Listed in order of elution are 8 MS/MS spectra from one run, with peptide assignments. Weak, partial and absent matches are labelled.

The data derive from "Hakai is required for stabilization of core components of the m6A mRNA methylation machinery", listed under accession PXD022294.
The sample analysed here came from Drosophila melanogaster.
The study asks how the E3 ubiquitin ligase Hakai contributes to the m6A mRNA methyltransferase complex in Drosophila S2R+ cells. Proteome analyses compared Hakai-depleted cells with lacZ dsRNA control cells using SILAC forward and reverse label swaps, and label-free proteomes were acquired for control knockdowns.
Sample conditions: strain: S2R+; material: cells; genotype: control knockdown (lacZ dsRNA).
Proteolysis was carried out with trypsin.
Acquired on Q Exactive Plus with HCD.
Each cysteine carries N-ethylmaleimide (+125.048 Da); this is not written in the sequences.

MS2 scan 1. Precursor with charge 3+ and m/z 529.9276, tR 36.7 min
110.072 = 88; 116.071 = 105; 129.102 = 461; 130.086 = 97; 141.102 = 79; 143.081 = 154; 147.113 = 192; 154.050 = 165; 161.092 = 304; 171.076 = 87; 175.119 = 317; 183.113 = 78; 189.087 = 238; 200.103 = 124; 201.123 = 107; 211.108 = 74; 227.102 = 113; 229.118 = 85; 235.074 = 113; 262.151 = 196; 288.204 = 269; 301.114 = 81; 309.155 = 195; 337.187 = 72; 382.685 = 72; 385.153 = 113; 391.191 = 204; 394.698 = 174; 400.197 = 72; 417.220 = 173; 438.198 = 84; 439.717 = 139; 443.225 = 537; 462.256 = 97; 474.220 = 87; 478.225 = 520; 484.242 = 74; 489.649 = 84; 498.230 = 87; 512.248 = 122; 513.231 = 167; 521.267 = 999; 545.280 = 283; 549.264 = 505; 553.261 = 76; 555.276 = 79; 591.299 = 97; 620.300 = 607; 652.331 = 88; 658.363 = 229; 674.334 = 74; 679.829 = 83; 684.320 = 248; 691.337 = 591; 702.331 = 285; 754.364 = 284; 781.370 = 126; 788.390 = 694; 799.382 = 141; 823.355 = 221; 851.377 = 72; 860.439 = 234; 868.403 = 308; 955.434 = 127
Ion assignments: 175.119 y1; 262.151 y2; 391.191 y3; 478.225 y4; 549.264 y5; 620.300 y6; 691.337 y7; 788.390 y8; 394.698 y8++; 443.225 y9++; 679.829 y13++; 229.118 b2; 702.331 b6; 799.382 b7; 400.197 b7++; 484.242 b9++; 555.276 b11++; 211.108 b2-H2O; 684.320 b6-H2O; 781.370 b7-H2O; 439.717 b8-H2O++; 201.123 a2; 674.334 a6; 143.081 internal AA; 227.102 internal EP; 337.187 internal PPAA; 474.220 internal KSEE
Peptide: EVKSEEPPAAASESR as its M+1 isotope - 99%
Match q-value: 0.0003
Order not fixed by the main ion series: E1-V2, K3-E6

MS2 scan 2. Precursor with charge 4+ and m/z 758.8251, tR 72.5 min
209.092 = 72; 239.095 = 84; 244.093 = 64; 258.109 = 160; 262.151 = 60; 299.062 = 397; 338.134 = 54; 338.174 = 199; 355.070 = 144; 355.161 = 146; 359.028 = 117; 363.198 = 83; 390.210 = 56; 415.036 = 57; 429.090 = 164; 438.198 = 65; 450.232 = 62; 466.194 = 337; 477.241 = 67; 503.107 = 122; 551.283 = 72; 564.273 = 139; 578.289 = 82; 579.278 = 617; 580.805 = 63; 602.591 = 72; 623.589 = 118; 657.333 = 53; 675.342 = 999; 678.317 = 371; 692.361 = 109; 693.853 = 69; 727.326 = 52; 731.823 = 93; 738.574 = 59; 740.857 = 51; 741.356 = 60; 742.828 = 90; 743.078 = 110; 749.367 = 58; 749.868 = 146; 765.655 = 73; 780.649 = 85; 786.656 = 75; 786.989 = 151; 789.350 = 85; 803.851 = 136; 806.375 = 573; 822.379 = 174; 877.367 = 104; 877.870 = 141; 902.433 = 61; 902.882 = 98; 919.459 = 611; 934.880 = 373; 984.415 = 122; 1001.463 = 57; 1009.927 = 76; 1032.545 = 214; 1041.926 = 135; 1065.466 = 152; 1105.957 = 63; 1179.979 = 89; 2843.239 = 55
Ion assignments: 390.210 y3; 477.241 y4; 578.289 y5; 675.342 y6; 338.174 y6++; 822.379 y7; 1065.466 y9; 877.367 b18++; 934.880 b19++; 623.589 b19+++; 984.415 b20++; 1041.926 b21++; 1105.957 b22++; 786.656 b23+++; 657.333 y6-H2O; 1001.463 y9-CH4SO; 742.828 p-CH4SO++++; 743.078 p-CH4SO++++ 13C; 786.989 b23+++ 13C; 877.870 b18++ 13C
Peptide: GPM(+31.99)HSGELSAGHIGDSGMDVDQM(+15.99)PTSSQR - 20%; alternatively GPMHSGELSAGHIGDSGM(+31.99)DVDQM(+15.99)PTSSQR - 15%; alternatively none of these - 65%
The peaks do not settle the modification site.

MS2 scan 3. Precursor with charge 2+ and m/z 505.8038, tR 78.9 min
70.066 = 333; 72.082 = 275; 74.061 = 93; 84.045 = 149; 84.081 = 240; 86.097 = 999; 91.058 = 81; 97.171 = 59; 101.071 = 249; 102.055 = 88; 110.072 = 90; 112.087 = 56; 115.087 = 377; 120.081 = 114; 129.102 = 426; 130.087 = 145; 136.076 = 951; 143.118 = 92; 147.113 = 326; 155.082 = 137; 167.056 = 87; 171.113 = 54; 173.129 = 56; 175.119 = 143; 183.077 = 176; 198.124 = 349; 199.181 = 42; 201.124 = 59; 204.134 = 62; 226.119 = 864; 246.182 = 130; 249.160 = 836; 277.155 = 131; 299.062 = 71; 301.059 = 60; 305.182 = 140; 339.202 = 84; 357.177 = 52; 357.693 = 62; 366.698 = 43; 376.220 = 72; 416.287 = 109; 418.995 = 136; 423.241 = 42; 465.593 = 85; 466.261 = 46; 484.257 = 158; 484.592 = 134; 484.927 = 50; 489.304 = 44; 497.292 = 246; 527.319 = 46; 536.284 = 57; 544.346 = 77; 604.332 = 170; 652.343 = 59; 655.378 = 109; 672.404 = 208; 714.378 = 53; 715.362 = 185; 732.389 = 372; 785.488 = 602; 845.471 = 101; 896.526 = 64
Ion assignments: 147.113 y1; 246.182 y2; 416.287 y4; 544.346 y5; 672.404 y6; 785.488 y7; 226.119 b2; 339.202 b3; 652.343 b6; 129.102 y1-H2O; 130.087 y1-NH3; 527.319 y5-NH3; 655.378 y6-NH3; 896.526 y8-NH3; 70.066 a1; 198.124 a2; 497.292 p-NH3++; 143.118 internal GL-CO; 171.113 internal GL; 72.082 imm(V); 84.045 imm(Q-NH3); 84.081 imm(K-NH3); 86.097 imm(L/I); 101.071 imm(Q)
Peptide: (+26.02)-AQLQQGLVK - 90%
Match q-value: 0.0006
Order not fixed by the main ion series: A1-Q2

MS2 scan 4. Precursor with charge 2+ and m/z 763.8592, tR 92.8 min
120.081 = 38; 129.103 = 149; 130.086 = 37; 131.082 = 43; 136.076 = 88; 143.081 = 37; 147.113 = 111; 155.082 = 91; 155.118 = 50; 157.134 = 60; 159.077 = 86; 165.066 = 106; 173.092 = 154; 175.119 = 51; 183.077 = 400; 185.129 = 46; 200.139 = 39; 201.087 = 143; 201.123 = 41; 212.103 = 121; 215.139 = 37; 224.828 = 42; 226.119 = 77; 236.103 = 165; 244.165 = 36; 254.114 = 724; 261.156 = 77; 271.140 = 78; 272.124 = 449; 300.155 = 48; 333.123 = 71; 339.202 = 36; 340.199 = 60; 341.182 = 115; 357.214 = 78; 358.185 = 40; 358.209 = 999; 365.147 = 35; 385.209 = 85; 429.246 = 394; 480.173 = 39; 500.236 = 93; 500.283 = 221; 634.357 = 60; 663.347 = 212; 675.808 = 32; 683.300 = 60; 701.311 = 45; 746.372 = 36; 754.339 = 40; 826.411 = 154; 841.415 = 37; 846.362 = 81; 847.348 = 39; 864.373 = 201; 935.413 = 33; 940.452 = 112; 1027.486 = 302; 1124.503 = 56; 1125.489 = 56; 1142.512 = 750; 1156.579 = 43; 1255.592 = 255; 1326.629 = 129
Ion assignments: 147.113 y1; 261.156 y2; 358.209 y3; 429.246 y4; 500.283 y5; 663.347 y6; 826.411 y7; 940.452 y8; 1027.486 y9; 1142.512 y10; 1255.592 y11; 1326.629 y12; 201.087 b2; 272.124 b3; 385.209 b4; 500.236 b5; 701.311 b7; 864.373 b8; 129.103 y1-H2O; 130.086 y1-NH3; 340.199 y3-H2O; 341.182 y3-NH3; 1124.503 y10-H2O; 1125.489 y10-NH3; 183.077 b2-H2O; 254.114 b3-H2O; 683.300 b7-H2O; 846.362 b8-H2O; 847.348 b8-NH3; 173.092 a2; 357.214 a4; 131.082 internal SA-CO; 143.081 internal AA; 157.134 internal AL-CO; 159.077 internal SA; 185.129 internal AL; 212.103 internal PN; 300.155 internal ALD; 365.147 internal SNY; 480.173 internal DSNY; 136.076 imm(Y)
Peptide: (+42.01)-ASALDSNYYAAPNK - 85%; alternatively none of these - 15%
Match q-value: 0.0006
Order not fixed by the main ion series: A1-S2

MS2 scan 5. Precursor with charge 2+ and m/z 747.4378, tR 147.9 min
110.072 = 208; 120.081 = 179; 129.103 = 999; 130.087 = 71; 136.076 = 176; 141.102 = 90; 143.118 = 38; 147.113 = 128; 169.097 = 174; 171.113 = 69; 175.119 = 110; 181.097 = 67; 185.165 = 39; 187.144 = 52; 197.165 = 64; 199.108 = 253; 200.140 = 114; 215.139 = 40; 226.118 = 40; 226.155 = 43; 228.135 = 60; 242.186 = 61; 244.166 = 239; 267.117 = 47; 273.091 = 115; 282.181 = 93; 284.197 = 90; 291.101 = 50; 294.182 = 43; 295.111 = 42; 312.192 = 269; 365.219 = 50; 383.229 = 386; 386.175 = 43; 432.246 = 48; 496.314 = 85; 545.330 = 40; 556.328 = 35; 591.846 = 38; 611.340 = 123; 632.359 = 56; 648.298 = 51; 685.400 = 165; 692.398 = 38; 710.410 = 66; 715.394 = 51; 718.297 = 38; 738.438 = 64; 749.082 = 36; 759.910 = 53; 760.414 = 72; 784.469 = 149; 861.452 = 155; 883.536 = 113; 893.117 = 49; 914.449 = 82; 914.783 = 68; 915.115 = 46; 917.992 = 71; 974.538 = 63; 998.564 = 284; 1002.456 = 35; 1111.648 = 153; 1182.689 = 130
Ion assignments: 147.113 y1; 244.166 y2; 685.400 y7; 784.469 y8; 883.536 y9; 998.564 y10; 1111.648 y11; 556.328 y11++; 1182.689 y12; 591.846 y12++; 199.108 b2; 312.192 b3; 383.229 b4; 496.314 b5; 611.340 b6; 710.410 b7; 129.103 y1-H2O; 130.087 y1-NH3; 226.155 y2-H2O; 181.097 b2-H2O; 294.182 b3-H2O; 365.219 b4-H2O; 692.398 b7-H2O; 171.113 a2; 284.197 a3; 738.438 p-H2O++
Peptide: (+42.01)-VGIAIDVVGQAGKPK - 85%; alternatively none of these - 15%
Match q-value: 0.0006
Order not fixed by the main ion series: V1-G2, G9-K13

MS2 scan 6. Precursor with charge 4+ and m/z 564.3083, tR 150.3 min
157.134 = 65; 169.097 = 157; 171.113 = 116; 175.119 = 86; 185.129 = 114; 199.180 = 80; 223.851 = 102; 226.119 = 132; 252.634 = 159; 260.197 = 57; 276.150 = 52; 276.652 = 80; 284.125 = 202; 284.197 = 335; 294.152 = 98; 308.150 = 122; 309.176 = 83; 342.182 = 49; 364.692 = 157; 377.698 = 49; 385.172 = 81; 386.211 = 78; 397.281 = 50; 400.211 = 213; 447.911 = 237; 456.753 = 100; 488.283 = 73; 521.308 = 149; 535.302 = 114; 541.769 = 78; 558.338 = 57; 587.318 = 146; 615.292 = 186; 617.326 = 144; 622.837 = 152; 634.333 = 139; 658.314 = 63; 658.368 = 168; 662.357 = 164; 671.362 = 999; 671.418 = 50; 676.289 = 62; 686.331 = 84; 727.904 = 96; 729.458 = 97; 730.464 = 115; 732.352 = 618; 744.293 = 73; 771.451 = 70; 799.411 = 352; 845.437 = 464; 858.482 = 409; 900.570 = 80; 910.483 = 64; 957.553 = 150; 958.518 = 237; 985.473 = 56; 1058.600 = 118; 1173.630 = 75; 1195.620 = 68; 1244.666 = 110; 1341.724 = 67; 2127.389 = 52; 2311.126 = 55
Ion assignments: 260.197 y2; 521.308 y5; 658.368 y6; 771.451 y7; 858.482 y8; 957.553 y9; 1058.600 y10; 1173.630 y11; 587.318 y11++; 1244.666 y12; 622.837 y12++; 1341.724 y13; 671.362 y13++; 447.911 y13+++; 727.904 y14++; 615.292 b5; 308.150 b5++; 364.692 b6++; 799.411 b7; 400.211 b7++; 456.753 b8++; 1195.620 b11; 662.357 y13-H2O++; 157.134 internal LA-CO; 169.097 internal PA; 185.129 internal LA; 226.119 internal PQ; 284.125 internal PAD; 385.172 internal PADT
Peptide: M(+15.99)KNPQLALPADTVSLHGGFIK as its M+1 isotope - 98%
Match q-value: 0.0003
Order not fixed by the main ion series: M1-Q5, G17-F19, I20-K21

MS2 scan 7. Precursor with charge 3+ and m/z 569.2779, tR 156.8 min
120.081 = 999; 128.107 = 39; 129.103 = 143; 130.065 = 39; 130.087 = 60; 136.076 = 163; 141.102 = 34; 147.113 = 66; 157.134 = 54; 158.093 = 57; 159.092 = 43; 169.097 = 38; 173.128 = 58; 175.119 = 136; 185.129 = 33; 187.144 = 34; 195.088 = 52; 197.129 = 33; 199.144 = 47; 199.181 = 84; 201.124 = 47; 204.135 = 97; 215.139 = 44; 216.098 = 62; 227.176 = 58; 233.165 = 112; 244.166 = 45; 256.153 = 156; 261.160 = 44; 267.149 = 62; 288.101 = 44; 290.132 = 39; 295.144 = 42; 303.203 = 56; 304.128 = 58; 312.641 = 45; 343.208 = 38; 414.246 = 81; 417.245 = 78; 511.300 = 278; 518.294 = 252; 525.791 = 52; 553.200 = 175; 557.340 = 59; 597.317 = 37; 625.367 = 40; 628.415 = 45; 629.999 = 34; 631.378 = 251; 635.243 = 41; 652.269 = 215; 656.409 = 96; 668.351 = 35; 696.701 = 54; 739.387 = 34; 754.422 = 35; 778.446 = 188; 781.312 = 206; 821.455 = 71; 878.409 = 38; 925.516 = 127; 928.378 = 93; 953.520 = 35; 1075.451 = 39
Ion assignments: 147.113 y1; 204.135 y2; 303.203 y3; 417.245 y4; 518.294 y5; 631.378 y6; 778.446 y7; 925.516 y8; 195.088 b2; 553.200 b5; 652.269 b6; 781.312 b7; 928.378 b8; 1075.451 b9; 129.103 y1-H2O; 130.087 y1-NH3; 635.243 b6-NH3; 187.144 internal LT-CO; 197.129 internal LT-H2O; 215.139 internal LT; 216.098 internal TN; 233.165 internal FL-CO; 261.160 internal FL; 267.149 internal FF-CO; 295.144 internal FF; 120.081 imm(F)
Peptide: GHEN(+0.98)NVEFFLTNVGK - 60%; alternatively GHENN(+0.98)VEFFLTNVGK - 40%
The peaks do not settle the modification site.

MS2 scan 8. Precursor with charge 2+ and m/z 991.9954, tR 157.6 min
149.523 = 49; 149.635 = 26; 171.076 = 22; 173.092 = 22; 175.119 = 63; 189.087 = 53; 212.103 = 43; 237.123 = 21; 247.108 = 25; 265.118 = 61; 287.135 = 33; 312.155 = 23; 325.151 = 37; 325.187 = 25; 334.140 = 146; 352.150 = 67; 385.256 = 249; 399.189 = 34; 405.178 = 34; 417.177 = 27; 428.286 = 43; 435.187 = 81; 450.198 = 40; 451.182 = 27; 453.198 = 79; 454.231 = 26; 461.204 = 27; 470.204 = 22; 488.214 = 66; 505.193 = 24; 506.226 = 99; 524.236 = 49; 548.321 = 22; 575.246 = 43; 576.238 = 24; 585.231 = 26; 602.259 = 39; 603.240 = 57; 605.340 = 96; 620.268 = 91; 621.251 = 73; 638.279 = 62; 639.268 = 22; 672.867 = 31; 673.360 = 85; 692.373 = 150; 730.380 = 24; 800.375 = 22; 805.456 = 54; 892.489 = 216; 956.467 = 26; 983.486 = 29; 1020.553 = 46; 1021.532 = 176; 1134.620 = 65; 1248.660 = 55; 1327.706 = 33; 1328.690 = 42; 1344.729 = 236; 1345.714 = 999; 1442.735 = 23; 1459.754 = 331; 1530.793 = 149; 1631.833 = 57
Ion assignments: 175.119 y1; 385.256 y3; 548.321 y4; 605.340 y5; 692.373 y6; 805.456 y7; 892.489 y8; 1021.532 y9; 1134.620 y10; 1248.660 y11; 1345.714 y12; 673.360 y12++; 1459.754 y13; 730.380 y13++; 1530.793 y14; 1631.833 y15; 189.087 b2; 352.150 b3; 453.198 b4; 524.236 b5; 638.279 b6; 1327.706 y12-H2O; 1328.690 y12-NH3; 1442.735 y13-NH3; 171.076 b2-H2O; 334.140 b3-H2O; 435.187 b4-H2O; 506.226 b5-H2O; 620.268 b6-H2O; 621.251 b6-NH3; 983.486 p-NH3++; 173.092 internal TA; 212.103 internal NP; 237.123 internal YT-CO; 247.108 internal YT-H2O; 265.118 internal YT; 287.135 internal TAN; 325.187 internal PNL; 405.178 internal SGYP; 450.198 internal YTAN; 454.231 internal PNLQ(+0.98)
Peptide: TSYTANPNLQ(+0.98)SLSGYPLR - 98%
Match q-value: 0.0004
Order not fixed by the main ion series: T1-S2, P16-L17